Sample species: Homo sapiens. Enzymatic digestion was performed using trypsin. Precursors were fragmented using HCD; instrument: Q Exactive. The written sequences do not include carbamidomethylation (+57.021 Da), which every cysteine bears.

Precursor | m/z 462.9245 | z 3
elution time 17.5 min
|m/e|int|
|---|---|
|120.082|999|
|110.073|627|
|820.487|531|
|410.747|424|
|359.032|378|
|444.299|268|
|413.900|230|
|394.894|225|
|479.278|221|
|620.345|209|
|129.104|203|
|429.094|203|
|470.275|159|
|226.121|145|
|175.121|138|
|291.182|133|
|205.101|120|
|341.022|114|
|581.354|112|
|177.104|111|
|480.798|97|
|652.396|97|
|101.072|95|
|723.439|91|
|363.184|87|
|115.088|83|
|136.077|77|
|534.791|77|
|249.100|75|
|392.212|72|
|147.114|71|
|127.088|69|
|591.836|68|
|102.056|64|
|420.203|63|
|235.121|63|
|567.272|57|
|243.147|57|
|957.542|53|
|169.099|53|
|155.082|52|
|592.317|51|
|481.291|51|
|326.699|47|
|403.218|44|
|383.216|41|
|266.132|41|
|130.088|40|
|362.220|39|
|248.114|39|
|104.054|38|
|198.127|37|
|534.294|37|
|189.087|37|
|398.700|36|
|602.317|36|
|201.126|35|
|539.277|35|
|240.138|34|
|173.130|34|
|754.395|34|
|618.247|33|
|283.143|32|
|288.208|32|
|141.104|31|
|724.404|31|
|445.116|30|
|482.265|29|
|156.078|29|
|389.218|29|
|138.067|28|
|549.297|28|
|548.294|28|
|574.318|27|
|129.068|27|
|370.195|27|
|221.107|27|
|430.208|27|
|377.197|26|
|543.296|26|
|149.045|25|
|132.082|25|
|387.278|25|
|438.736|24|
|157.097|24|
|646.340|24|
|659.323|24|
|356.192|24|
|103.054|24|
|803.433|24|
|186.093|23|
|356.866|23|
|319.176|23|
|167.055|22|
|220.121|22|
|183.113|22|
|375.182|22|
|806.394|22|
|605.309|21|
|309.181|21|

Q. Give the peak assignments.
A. y1 +R at 175.12; y2 +L at 288.21; y3 +V at 387.28; y4 +G at 444.30; y5 +H at 581.35; y5 2+ at 291.18; y6 +A at 652.40; y6 2+ at 326.70; y7 +A at 723.44; y7 2+ at 362.22; y8 +P at 820.49; y8 2+ at 410.75; y9 +H at 957.54; y9 2+ at 479.28; y10 2+ +Q at 543.30; y11 2+ +P at 591.84; y11 3+ at 394.89; y12 2+ +G at 620.35; y12 3+ at 413.90; b2 +FG at 205.10; b4 +PQ at 430.21; b5 +H at 567.27; b8 +PAA at 806.39; y10-NH3 2+ at 534.79; a2 at 177.10; a5 at 539.28; int. GP-CO at 127.09; int. GV-CO at 129.10; int. PA-CO at 141.10; int. GP at 155.08; int. GV at 157.10; int. PA at 169.10; int. PQ-CO at 198.13; int. PQ at 226.12; int. HP at 235.12; int. PAA at 240.14; int. GPQ at 283.14; int. HPAA at 377.20; int. GPQH at 420.20; imm. Q at 101.07; imm. H at 110.07; imm. F at 120.08

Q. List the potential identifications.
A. {"FGPQHPAAHGVLR": "99%"}